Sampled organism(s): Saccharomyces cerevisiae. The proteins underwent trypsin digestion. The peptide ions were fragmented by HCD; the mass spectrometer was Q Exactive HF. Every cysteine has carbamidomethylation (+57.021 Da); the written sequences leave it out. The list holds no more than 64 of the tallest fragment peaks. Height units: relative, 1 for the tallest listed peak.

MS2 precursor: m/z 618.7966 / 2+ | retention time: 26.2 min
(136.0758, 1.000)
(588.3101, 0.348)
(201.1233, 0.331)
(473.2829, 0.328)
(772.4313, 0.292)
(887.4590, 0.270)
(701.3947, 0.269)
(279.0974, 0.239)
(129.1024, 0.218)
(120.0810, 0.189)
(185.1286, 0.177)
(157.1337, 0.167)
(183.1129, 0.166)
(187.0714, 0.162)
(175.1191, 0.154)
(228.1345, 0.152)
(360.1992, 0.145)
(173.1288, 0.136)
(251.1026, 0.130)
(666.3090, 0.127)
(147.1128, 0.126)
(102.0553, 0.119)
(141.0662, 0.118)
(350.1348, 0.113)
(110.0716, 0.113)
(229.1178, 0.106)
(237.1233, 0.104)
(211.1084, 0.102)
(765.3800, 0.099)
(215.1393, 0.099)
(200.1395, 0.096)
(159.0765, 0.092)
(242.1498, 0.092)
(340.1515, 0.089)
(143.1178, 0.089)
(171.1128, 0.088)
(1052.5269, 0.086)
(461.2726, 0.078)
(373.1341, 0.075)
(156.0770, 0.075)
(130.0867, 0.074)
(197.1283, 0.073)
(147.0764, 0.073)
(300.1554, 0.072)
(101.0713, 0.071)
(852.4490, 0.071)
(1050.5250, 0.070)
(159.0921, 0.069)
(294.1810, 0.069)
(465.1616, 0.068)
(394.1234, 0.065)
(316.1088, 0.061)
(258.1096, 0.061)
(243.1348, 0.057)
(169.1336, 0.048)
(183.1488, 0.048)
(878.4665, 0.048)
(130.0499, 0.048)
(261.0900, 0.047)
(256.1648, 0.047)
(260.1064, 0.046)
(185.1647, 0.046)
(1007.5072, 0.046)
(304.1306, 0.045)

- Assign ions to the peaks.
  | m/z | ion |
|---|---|
| 175.12 | y1+ +R |
| 360.20 | y3+ +AN |
| 473.28 | y4+ +I |
| 588.31 | y5+ +D |
| 701.39 | y6+ +L |
| 772.43 | y7+ +A |
| 887.46 | y8+ +D |
| 1050.53 | y9+ +Y |
| 187.07 | b2+ +AD |
| 350.13 | b3+ +Y |
| 465.16 | b4+ +D |
| 159.08 | a2+ |
| 300.16 | DAL internal |
| 394.12 | DYD internal |
| 136.08 | Imm-Y |

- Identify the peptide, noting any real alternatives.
  ADYDALDIANR [99%]

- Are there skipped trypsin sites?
  No missed sites.